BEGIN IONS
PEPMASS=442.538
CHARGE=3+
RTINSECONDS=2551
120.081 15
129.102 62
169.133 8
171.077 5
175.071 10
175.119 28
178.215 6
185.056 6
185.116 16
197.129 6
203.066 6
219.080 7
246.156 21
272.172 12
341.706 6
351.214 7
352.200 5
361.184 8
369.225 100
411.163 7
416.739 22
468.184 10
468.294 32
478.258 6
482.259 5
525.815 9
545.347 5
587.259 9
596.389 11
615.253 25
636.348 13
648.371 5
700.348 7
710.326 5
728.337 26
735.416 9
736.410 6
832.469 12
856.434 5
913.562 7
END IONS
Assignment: SC[Carbamidomethyl]DMPVFKN[Deamidated]AR
Confidence in the match: 0.98
Molecular formula: C55H88N16O18S2
Calculated monoisotopic mass: 1324.5904 Da
Explained intensity: 23%
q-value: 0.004
Neutral mass: 1324.592 Da
Order not fixed by the main ion series: S1-D3, F7-K8
Fragment matches:
Imm-F: 120.081
y(1)+: 175.119
y(2)+: 246.156
y(3)+: 361.184
y(7)++: 416.739
y(8)++: 482.259
y(5)+: 636.348
y(6)+: 735.416
y(7)+: 832.469

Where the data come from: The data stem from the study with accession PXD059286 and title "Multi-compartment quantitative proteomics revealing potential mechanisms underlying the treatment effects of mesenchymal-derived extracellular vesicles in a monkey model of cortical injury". The sample material stems from Macaca mulatta. Proteolysis: trypsin. Acquisition details: instrument Orbitrap Fusion Lumos, fragmentation HCD.